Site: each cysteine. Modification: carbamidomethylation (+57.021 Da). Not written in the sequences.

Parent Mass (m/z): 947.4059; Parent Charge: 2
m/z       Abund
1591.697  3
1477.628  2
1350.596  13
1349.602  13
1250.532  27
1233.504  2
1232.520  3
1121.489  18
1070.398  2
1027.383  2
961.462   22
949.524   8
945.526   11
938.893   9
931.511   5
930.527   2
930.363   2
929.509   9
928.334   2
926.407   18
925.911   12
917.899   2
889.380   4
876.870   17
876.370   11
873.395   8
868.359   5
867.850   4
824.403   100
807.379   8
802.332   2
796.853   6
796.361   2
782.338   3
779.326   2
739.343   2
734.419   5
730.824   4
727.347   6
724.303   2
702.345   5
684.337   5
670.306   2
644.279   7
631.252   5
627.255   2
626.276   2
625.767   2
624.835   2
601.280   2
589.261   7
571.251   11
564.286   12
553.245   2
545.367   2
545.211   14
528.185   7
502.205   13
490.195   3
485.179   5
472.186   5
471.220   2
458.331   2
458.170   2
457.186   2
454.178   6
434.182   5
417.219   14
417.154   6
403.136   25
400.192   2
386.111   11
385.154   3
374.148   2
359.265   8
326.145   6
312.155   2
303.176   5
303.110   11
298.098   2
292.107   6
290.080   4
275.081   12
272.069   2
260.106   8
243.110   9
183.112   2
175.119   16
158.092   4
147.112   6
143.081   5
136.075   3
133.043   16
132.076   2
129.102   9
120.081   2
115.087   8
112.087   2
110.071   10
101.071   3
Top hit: [+43.0058]-VCNQVECHPYFNQR [99%]
PTMs: carbamylation on the N-terminus
Molecular formula: C79H116N26O25S2
Theoretical neutral mass: 1892.8046 Da
Precursor mass error: -3.9 ppm
Observed mass: 1892.797 Da
Residues the ladder does not order: none
Interpreted peaks: [(824.403, "y6"), (1250.532, "y9"), (403.136, "int(CNQ)"), (961.462, "y7"), (1121.489, "y8"), (876.870, "y13^2 M+1"), (175.119, "y1"), (133.043, "immonium C(cam)"), (545.211, "b4"), (417.219, "y3"), (1350.596, "y10 M+1"), (502.205, "int(CNQV)"), (1349.602, "y10"), (564.286, "y4"), (275.081, "int(CN)"), (876.370, "y13^2"), (303.110, "b2"), (110.071, "immonium H"), (938.893, "precursor-NH3^2"), (243.110, "int(NQ)"), (807.379, "y6-NH3"), (115.087, "a1"), (528.185, "b4-NH3"), (644.279, "b5"), (727.347, "y5"), (417.154, "b3"), (143.081, "b1"), (868.359, "y13-NH3^2 M+1"), (303.176, "y2"), (730.824, "y11-NH3^2"), (290.080, "int(EC)"), (158.092, "y1-NH3"), (867.850, "y13-NH3^2"), (136.075, "immonium Y"), (101.071, "immonium Q"), (1591.697, "y12"), (1232.520, "y9-H2O"), (400.192, "y3-NH3"), (272.069, "int(EC-H2O)"), (626.276, "b5-H2O"), (112.087, "immonium R-NH3"), (627.255, "b5-NH3"), (471.220, "int(NQVE)"), (796.361, "y12^2"), (625.767, "y9^2"), (1233.504, "y9-NH3"), (298.098, "int(CH)"), (120.081, "immonium F")]

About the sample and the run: Sample from Homo sapiens. Conditions of this sample: run type: fraction series; strain: MHCC97H; material: cells; health: hepatocellular carcinoma; method: Q Exactive, data-dependent LC-MS/MS. For these spectra the fragmentation method was HCD.